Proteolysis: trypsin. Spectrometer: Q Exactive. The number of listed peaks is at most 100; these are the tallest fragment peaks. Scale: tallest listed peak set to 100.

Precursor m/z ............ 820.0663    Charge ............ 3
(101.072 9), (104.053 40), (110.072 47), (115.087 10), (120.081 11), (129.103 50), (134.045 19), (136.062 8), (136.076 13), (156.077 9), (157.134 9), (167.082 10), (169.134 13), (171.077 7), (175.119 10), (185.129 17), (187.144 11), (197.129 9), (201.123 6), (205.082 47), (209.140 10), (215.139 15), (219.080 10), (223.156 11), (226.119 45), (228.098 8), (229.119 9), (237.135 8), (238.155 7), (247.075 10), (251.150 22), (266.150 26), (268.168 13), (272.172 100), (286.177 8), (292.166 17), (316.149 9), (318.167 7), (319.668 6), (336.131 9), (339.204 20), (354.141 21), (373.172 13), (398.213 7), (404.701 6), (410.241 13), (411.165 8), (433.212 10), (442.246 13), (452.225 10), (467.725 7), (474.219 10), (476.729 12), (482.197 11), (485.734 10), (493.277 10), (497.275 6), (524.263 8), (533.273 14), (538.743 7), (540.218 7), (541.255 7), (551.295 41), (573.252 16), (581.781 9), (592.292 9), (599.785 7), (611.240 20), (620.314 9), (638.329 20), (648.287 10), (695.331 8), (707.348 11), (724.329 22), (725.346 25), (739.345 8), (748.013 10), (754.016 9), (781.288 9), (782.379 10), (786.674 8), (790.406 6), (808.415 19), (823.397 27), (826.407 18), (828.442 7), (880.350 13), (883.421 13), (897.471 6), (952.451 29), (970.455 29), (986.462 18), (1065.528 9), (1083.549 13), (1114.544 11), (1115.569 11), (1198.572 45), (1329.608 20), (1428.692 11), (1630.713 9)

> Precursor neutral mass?
The calculation (m/z − 1.00728) × 3 returns 2457.177 Da.

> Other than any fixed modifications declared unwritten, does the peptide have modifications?
No, none.

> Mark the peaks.
101.072 imm. Q | 104.053 imm. M | 110.072 imm. H | 134.045 y(1) | 205.082 y(2) | 223.156 a(2) | 251.150 b(2) | 268.168 internal-LAT-H2O | 286.177 internal-LAT | 316.149 internal-SID | 318.167 y(3) | 319.668 b(6)++ | 339.204 internal-PQL | 373.172 internal-GSID | 404.701 b(8)-H2O++ | 410.241 internal-PQLA | 433.212 b(9)-H2O++ | 452.225 b(4) | 476.729 b(10)-H2O++ | 485.734 b(10)++ | 533.273 b(5)-H2O | 551.295 b(5) | 599.785 b(12)++ | 620.314 b(6)-H2O | 638.329 b(6) | 707.348 b(7)-H2O | 725.346 b(7) | 826.407 b(8) | 828.442 y(8) | 883.421 b(9) | 897.471 y(9)-H2O | 952.451 b(10)-H2O | 970.455 b(10) | 1065.528 b(11)-H2O | 1083.549 b(11) | 1198.572 b(12) | 1329.608 b(13) | 1428.692 b(14) | 1630.713 b(16)

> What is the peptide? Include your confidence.
HLSNVSSTGSIDMVDSPQLATLAD, 0.99

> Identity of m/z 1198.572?
m/z 1198.572 represents b(12), namely the first 12 residues (HLSNVSSTGSID), charge 1+.